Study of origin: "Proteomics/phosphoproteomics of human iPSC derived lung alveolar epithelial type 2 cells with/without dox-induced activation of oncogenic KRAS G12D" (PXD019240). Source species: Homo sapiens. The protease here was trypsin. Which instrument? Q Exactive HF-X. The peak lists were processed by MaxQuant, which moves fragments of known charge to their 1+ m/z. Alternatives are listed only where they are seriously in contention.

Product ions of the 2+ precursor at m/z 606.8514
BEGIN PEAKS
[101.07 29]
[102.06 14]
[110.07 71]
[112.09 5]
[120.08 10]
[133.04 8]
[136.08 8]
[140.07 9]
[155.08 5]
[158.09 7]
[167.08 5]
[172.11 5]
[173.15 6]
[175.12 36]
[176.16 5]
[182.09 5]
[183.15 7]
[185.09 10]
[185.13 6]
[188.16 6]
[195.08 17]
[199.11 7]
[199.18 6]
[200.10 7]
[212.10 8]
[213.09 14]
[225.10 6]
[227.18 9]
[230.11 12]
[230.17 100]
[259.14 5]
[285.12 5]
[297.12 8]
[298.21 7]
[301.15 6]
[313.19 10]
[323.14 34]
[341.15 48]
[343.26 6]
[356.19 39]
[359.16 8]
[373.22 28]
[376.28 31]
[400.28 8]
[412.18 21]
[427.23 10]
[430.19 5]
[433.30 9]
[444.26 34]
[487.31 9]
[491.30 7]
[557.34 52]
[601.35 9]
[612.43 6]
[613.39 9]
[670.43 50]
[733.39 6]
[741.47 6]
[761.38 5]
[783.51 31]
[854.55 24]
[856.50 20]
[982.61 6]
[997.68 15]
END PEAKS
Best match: unidentified
Neutral mass: 1211.688 Da